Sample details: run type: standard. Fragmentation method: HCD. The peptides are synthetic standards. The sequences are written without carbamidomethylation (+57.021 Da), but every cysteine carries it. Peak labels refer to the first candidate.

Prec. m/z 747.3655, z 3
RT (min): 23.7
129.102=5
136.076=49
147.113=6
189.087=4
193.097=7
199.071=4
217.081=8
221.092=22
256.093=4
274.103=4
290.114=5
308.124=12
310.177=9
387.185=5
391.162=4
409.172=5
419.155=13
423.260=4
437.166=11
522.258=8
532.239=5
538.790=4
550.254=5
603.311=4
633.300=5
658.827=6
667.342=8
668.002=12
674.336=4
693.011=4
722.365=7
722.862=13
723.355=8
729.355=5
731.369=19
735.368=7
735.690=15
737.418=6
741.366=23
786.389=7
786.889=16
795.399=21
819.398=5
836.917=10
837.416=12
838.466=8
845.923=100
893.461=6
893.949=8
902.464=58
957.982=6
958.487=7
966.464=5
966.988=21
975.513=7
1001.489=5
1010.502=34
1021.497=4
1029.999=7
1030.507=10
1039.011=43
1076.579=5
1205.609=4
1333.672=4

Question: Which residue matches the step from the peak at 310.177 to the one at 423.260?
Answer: They sit 113.083 apart, and that matches leucine or isoleucine (L/I) (residue mass 113.084).

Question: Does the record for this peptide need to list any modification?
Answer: No, there is none to report.

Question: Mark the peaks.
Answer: y(1)+ 147.113, y(2)+ 310.177, y(3)+ 423.260, y(6)+ 737.418, y(7)+ 838.466, y(9)+ 1076.579, y(9)++ 538.790, y(10)+ 1205.609, y(10)++ 603.311, y(11)+ 1333.672, y(11)++ 667.342, y(12)++ 731.369, y(13)++ 795.399, y(14)++ 845.923, y(15)++ 902.464, y(16)++ 966.988, y(17)++ 1010.502, y(18)++ 1039.011, y(18)+++ 693.011, b(2)+ 221.092, b(3)+ 308.124, b(4)+ 437.166, b(5)+ 550.254, y(1)-H2O+ 129.102, y(11)-NH3++ 658.827, y(12)-H2O++ 722.365, y(12)-NH3++ 722.862, y(13)-H2O++ 786.389, y(13)-NH3++ 786.889, y(14)-H2O++ 836.917, y(14)-NH3++ 837.416, y(15)-H2O++ 893.461, y(15)-NH3++ 893.949, y(16)-H2O++ 957.982, y(17)-H2O++ 1001.489, y(18)-H2O++ 1029.999, y(18)-NH3++ 1030.507, b(3)-H2O+ 290.114, b(4)-H2O+ 419.155, b(5)-H2O+ 532.239, a(2)+ 193.097, a(4)+ 409.172, a(5)+ 522.258, p-H2O+++ 741.366, int(SE-CO) 189.087, int(SE-H2O) 199.071, int(SE) 217.081, int(GSE-H2O) 256.093, int(GSE) 274.103, int(GSEL) 387.185, imm(Y) 136.076, y(16)-H2O++ isotope 958.487

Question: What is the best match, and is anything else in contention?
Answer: YGSELTQQQETHTGEKLYK [0.99]